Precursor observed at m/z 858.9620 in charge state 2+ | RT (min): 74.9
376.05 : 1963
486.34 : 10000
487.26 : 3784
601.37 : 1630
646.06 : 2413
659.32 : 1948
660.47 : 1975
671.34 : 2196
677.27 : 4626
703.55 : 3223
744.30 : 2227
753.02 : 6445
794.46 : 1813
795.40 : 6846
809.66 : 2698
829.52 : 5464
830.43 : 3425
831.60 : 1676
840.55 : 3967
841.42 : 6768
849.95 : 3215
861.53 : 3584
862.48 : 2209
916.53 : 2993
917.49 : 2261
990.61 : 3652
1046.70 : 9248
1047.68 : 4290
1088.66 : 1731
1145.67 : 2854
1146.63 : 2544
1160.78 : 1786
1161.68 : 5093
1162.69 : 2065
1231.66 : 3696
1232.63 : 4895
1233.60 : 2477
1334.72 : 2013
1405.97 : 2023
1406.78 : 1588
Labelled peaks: y(4)+ 486.34 | y(5)+ +D 601.37 | y(7)+ +PY 861.53 | y(9)+ +GK 1046.70 | y(10)+ +D 1161.68 | y(11)++ +E 646.06 | y(12)++ +D 703.55 | y(13)++ +V 753.02 | y(14)++ +L 809.66 | b(6)+ 671.34 | b(11)+ 1231.66 | parent-H2O++ 849.95 | y(4)+ 13C 487.26 | y(7)+ 13C 862.48 | y(9)+ 13C 1047.68 | y(10)+ 13C 1162.69
Top candidate: VLVDEDGKPYDVVLR
Match confidence: 99%
Molecular formula: C77H125N19O25 | Monoisotopic mass: 1715.9094 Da | Backbone bonds with an ion: 9 of 14 | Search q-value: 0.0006 | From protein: Ribonuclease R (rnr, A0A7V9Z7X9) | Location: 424-438 | Organism: Thermaerobacillus caldiproteolyticus | Observed mass: 1715.909 Da

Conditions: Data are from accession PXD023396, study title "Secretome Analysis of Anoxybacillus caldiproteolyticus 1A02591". The sample comes from Thermaerobacillus caldiproteolyticus. The protease here was trypsin. Acquisition: CID on LTQ Orbitrap Elite. Low-resolution MS/MS; allow 0.5 m/z on fragment masses.